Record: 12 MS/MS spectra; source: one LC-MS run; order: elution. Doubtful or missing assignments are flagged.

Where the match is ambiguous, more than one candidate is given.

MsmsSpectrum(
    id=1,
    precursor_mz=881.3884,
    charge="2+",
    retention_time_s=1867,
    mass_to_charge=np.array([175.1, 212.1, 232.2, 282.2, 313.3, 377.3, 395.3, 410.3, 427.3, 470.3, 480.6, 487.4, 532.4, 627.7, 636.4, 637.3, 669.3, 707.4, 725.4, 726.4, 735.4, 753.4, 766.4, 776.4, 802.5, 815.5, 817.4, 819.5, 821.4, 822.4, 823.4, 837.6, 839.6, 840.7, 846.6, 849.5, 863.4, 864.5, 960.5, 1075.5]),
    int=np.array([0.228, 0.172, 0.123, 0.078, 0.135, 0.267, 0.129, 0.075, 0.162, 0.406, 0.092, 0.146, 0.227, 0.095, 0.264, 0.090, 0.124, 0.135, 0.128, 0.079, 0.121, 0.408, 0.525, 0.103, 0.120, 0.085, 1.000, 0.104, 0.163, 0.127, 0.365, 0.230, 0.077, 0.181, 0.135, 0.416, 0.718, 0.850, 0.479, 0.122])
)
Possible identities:
1. GTAM(ox)NPVDHPH(cam)GGGEGR 45%
2. GTAM(ox)NPVDH(cam)PHGGGEGR 25%
Localization is not certain.
Observed mass: 1760.762 Da
Peaks accounted for (first sequence): y1 = 175.1, b3-H2O = 212.1, y2 = 232.2, b4 = 377.3, b9^2 = 470.3, y6 = 532.4, y12^2 = 636.4, b7-H2O = 669.3, y7 = 726.4, y15^2 or b8 = 802.5, y8 = 823.4, y9 = 960.5, y10 = 1075.5

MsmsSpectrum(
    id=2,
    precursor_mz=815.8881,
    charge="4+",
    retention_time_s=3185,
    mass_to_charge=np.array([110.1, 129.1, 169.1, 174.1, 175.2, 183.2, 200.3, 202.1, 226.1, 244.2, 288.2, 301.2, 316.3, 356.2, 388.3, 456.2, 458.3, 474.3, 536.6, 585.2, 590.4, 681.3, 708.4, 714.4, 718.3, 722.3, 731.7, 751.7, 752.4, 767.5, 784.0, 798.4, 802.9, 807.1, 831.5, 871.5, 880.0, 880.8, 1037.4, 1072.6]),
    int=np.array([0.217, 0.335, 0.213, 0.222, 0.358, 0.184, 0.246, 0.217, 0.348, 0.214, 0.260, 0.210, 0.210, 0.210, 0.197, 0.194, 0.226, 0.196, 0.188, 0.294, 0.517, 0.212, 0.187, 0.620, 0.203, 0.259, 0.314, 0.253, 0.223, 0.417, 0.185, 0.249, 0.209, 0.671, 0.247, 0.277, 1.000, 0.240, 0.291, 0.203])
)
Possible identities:
1. VETHNHPTAISPW(diox)PGAATGSGGEIRDEGATGR 40%
Observed mass: 3259.523 Da
Peaks accounted for: Imm-H = 110.1, y1 = 175.2, y6 = 590.4, y14^2 = 681.3, b6 = 718.3, y15^2 = 731.7, y16^2 = 767.5, b7-NH3 = 798.4, y17^2 = 802.9, y18^2 = 831.5, y19^2 = 880.0, y21^2 = 1037.4

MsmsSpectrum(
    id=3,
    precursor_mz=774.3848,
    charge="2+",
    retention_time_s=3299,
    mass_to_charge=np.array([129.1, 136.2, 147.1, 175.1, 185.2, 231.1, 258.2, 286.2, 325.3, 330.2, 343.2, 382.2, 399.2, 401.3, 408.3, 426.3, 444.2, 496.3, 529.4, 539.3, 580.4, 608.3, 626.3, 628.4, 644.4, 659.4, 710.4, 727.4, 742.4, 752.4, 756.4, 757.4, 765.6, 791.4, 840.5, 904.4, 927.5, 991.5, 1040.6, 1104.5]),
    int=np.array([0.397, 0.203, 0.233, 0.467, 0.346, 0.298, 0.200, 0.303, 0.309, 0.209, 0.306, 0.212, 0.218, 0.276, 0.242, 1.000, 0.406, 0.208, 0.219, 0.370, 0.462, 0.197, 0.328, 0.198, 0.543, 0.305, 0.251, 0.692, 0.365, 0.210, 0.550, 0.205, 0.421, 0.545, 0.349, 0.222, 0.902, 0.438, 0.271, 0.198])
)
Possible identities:
1. (+26)-TGTGTLSIFGHQM(ox)R 90%
Bonds covered: 7 of 13; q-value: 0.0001; Observed mass: 1546.755 Da
Peaks accounted for: y1 = 175.1, b2 = 185.2, a3 = 258.2, b3 = 286.2, b4-H2O = 325.3, b4 = 343.2, b5-H2O = 426.3, b5 = 444.2, y8^2 = 496.3, a6 = 529.4, b6-H2O = 539.3, y5-H2O or b7-H2O = 626.3, y5 or b7 = 644.4, prec-H2O^2 = 765.6, y6 = 791.4, y7 or b9 = 904.4, y8 = 991.5, y9 = 1104.5

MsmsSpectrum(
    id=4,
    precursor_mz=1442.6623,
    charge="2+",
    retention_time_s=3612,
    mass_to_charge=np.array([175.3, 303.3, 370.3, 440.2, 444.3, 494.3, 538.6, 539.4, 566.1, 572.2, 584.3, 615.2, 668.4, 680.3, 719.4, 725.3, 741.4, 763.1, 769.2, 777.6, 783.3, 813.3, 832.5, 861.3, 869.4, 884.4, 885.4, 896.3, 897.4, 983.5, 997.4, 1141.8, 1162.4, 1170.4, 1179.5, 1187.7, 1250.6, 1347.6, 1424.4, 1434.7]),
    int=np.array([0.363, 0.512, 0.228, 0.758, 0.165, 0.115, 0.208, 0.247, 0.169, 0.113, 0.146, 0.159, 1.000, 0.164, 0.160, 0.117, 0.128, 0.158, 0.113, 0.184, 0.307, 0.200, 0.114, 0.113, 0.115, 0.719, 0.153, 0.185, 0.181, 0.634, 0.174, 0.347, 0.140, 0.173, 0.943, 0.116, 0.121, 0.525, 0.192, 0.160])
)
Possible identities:
1. VGN(deam)GDTGPNTGGMGAYSPAPVVTDEVHQR 90%
Bonds covered: 14 of 28; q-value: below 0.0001; Observed mass: 2883.310 Da
Peaks accounted for: y1 = 175.3, y2 = 303.3, y3 = 440.2, b5 = 444.3, y4 = 539.4, b7-H2O = 584.3, y5 = 668.4, y6 = 783.3, b9 = 813.3, y7 = 884.4, y7 13C = 885.4, b10-H2O = 896.3, y8 = 983.5, y10 = 1179.5, y11 = 1250.6, y12 = 1347.6, y13 = 1434.7

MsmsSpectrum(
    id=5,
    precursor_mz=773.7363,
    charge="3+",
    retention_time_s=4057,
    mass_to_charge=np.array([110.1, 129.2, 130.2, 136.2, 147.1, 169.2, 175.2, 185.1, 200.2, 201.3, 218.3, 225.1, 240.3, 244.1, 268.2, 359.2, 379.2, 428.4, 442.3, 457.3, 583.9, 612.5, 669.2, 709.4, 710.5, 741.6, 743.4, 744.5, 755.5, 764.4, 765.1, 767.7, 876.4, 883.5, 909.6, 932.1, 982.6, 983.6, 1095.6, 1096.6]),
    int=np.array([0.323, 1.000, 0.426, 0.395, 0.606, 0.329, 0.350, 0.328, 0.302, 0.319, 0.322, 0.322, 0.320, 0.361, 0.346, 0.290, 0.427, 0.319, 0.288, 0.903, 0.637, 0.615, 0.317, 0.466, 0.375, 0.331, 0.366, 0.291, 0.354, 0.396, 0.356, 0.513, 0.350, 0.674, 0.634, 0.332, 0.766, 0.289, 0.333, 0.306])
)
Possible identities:
1. GNDDRLLVVIGPC(cam)SIHDPAAAK picked at isotope +1 90%
Bonds covered: 9 of 21; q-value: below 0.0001; Observed mass: 2318.187 Da (M+1 peak)
Peaks accounted for: Imm-H = 110.1, y1 = 147.1, y2-H2O = 200.2, y2 = 218.3, b8^2 = 442.3, y5 = 457.3, y11^2 = 583.9, y12^2 = 612.5, y13^2 = 669.2, y7 = 709.4, b8 = 883.5, y9 = 909.6, b9 = 982.6, b9 13C = 983.6, b10 = 1095.6

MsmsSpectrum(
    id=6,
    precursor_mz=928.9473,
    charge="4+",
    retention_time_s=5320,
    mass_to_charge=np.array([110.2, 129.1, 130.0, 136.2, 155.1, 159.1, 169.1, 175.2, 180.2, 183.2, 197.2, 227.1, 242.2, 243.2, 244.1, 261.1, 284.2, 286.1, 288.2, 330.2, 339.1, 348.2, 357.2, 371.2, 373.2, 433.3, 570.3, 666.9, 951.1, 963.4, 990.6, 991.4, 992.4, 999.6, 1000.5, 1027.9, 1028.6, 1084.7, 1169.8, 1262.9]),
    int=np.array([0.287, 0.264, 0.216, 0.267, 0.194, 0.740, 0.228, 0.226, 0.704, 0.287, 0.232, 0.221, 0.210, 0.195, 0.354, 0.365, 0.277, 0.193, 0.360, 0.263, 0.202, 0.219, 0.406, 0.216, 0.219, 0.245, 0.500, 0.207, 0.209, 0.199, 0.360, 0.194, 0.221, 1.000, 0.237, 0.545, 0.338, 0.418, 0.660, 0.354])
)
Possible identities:
1. NGNAVDYQTGPIIWGEPGTN(deam)GQHAFYQLIHQGTK 45%
2. NGNAVDYQTGPIIWGEPGTNGQ(deam)HAFYQLIHQGTK 5%
3. NGNAVDYQTGPIIWGEPGTNGQHAFYQ(deam)LIHQGTK 5%
Localization is not certain.
Observed mass: 3711.760 Da
Peaks accounted for (first sequence): Imm-H = 110.2, y1-H2O = 129.1, Imm-Y = 136.2, b2-NH3 = 155.1, Imm-W = 159.1, b3 = 286.1, b4-H2O = 339.1, b4 = 357.2, y4 = 433.3, y5 = 570.3, y18^3 = 666.9, y17^2 = 951.1, b9 = 963.4, a10 = 992.4, y18^2 = 999.6

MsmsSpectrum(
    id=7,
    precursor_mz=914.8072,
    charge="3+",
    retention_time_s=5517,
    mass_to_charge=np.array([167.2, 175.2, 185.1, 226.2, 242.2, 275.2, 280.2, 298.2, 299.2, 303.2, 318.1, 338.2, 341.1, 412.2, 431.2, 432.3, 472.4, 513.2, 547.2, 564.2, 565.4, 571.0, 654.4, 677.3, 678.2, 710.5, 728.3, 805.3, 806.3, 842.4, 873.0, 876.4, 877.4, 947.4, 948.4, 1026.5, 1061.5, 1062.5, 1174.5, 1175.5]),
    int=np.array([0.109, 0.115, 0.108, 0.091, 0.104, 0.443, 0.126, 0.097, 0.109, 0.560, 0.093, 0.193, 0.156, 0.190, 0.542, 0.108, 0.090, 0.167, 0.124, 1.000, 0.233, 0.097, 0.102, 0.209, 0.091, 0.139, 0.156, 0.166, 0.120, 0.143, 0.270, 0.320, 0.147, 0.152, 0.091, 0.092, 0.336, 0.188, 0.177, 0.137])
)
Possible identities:
1. (+26)-LYQPQDATTNPSLILNAAQIPEYR 90%
Bonds covered: 14 of 23; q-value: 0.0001; Observed mass: 2741.400 Da
Peaks accounted for: y1 = 175.2, a2 = 275.2, b2 = 303.2, y2 = 338.2, b3 = 431.2, b3 13C = 432.3, b8^2 = 472.4, y4-NH3 = 547.2, y4 = 564.2, y4 13C = 565.4, y5 = 677.3, y5 13C = 678.2, b13^2 = 728.3, y6 = 805.3, b7 = 842.4, y7 = 876.4, y7 13C = 877.4, y8 = 947.4, y8 13C = 948.4, b9-H2O = 1026.5, y9 = 1061.5, y9 13C = 1062.5, y10 = 1174.5, y10 13C = 1175.5

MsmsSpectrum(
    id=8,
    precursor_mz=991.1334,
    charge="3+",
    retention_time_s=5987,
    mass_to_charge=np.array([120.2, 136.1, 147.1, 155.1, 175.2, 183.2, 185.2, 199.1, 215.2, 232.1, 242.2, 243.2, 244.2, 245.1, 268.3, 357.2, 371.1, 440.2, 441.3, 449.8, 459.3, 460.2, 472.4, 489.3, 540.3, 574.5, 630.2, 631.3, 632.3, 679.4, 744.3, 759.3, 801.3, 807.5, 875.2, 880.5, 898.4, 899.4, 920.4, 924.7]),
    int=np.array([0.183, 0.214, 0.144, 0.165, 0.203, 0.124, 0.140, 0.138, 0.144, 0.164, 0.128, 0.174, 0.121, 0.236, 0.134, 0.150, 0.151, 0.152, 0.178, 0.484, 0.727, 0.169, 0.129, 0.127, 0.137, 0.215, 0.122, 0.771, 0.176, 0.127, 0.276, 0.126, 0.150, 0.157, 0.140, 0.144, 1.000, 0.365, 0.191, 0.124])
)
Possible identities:
1. GALEAM(ox)GLDLEELIDEENDPGLGN(deam)GGLGR 85%
Bonds covered: 11 of 28; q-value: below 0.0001; Observed mass: 2970.378 Da
Peaks accounted for: y1 = 175.2, y2 = 232.1, b3 = 242.2, b4 = 371.1, y5-H2O = 441.3, y10^2 = 449.8, y5 = 459.3, y5 13C = 460.2, y7 = 631.3, y7 13C = 632.3, y8 = 744.3, b8 = 759.3, y9 = 801.3, y16^2 = 807.5, y10-H2O = 880.5, y10 = 898.4, y10 13C = 899.4

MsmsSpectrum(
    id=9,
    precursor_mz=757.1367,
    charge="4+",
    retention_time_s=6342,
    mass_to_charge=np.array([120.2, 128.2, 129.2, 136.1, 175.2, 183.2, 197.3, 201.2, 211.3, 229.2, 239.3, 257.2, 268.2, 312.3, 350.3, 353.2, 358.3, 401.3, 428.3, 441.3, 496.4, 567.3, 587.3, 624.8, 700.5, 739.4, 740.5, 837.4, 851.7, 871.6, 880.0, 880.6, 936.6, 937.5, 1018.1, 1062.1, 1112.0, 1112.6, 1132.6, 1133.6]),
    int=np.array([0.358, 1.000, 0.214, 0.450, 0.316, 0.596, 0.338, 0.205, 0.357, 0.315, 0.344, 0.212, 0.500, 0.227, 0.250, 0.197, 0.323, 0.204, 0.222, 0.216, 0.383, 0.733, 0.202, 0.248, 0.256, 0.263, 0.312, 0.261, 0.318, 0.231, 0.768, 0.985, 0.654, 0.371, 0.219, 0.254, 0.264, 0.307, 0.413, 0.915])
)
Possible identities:
1. (ac)-LTNGFEVTSYIGGEGHNLQEHSVILIR 35%
Observed mass: 3024.518 Da
Peaks accounted for: Imm-F = 120.2, a1 = 128.2, Imm-Y = 136.1, y1 = 175.2, y3^2 = 201.2, a2 = 229.2, b2 = 257.2, b3-H2O = 353.2, y3 = 401.3, b4 = 428.3, y4-H2O or b9^2 = 496.4, y16^3 = 587.3, y17^3 = 624.8, y6 = 700.5, y7 = 837.4, y15^2 = 851.7, y16^2 = 880.0, y17^2 = 936.6, y18^2 = 1018.1, y20^2 = 1112.0

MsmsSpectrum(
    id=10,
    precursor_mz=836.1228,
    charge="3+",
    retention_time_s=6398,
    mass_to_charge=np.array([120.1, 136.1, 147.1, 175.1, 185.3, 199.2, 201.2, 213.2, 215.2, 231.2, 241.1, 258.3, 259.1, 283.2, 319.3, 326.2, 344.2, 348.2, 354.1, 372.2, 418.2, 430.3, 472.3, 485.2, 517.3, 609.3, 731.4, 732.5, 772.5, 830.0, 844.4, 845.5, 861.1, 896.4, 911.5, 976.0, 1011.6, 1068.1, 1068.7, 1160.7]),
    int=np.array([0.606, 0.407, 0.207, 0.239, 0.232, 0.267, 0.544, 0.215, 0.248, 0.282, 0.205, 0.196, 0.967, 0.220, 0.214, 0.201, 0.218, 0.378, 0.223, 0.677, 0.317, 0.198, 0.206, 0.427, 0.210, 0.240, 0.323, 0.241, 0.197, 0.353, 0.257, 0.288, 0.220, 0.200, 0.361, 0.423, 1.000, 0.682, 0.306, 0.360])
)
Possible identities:
1. (ac)-SEIIAETGAGQHGVASALASALLGLK 40%
Observed mass: 2505.347 Da
Peaks accounted for: y1 = 147.1, a2 = 231.2, b2-H2O = 241.1, b2 = 259.1, a3 = 344.2, b3-H2O = 354.1, b3 = 372.2, y4 = 430.3, b4 = 485.2, y8 = 772.5, prec-H2O^3 = 830.0, y19^2 = 861.1, b9-H2O = 896.4, y20^2 = 911.5, y21^2 = 976.0, y22^2 = 1011.6, y23^2 = 1068.1

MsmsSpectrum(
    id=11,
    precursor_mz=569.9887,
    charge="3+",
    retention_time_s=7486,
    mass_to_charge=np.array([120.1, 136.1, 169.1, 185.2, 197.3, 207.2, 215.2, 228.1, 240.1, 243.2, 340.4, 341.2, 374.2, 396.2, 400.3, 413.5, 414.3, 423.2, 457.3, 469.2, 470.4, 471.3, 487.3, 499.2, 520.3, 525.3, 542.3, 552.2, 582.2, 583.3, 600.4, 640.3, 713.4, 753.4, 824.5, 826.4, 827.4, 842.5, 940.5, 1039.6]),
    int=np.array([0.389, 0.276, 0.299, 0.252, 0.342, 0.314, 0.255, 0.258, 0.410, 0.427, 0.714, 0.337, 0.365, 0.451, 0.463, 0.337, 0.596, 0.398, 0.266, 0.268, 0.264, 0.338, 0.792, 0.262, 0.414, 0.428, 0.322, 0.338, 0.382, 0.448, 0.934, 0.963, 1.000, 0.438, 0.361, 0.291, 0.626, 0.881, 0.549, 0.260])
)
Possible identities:
1. EGVQED(-h2o)ILEILLNLK 55%
2. EGVQEDILE(-h2o)ILLNLK 15%
3. EGVQE(-h2o)DILEILLNLK 10%
Localization is not certain.
Observed mass: 1706.944 Da
Peaks accounted for (first sequence): b2-H2O = 169.1, y3 = 374.2, b4-H2O = 396.2, b4 = 414.3, y4 = 487.3, y10^2 = 583.3, y5 = 600.4, b6 = 640.3, y6 = 713.4, b7 = 753.4, y7 = 842.5

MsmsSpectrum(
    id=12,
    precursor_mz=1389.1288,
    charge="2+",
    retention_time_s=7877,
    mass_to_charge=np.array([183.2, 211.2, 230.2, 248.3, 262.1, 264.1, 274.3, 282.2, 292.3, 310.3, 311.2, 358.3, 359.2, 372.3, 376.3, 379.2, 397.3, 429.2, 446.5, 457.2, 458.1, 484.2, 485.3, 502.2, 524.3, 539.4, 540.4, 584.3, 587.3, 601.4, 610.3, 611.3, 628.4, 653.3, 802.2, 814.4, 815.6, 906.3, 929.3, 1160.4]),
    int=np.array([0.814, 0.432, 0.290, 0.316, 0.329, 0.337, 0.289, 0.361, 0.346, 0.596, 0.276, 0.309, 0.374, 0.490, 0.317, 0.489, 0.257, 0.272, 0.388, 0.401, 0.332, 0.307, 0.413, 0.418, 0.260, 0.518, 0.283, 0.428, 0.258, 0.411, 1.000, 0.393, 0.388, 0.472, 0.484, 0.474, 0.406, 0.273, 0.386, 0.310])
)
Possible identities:
1. QYPIVSIEDGLDESDWDGFAYQTK picked at isotope +1 70%
Observed mass: 2776.243 Da (M+1 peak)
Peaks accounted for: y2-H2O = 230.2, y2 = 248.3, a2 = 264.1, b2-H2O = 274.3, b2 = 292.3, y3 = 376.3, b4-H2O = 484.2, b4-NH3 = 485.3, b4 = 502.2, y4 = 539.4, b5-NH3 = 584.3, b5 = 601.4, y5 = 610.3, y5 13C = 611.3, y7 = 814.4, y8 = 929.3

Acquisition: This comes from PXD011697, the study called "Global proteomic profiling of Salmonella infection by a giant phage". The sample is from Salmonella phage SPN3US. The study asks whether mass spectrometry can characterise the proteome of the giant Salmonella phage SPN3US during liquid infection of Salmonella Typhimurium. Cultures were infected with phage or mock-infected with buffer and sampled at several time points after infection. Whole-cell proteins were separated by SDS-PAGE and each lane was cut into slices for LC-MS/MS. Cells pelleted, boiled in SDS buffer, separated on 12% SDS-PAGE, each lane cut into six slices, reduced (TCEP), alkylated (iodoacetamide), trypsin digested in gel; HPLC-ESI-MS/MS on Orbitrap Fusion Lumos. Sample details: material: cells; medium: M9CA medium with glucose. Protein cleavage by trypsin. MS instrument: Orbitrap Fusion Lumos. Expect fragment mass errors of up to 0.5 m/z.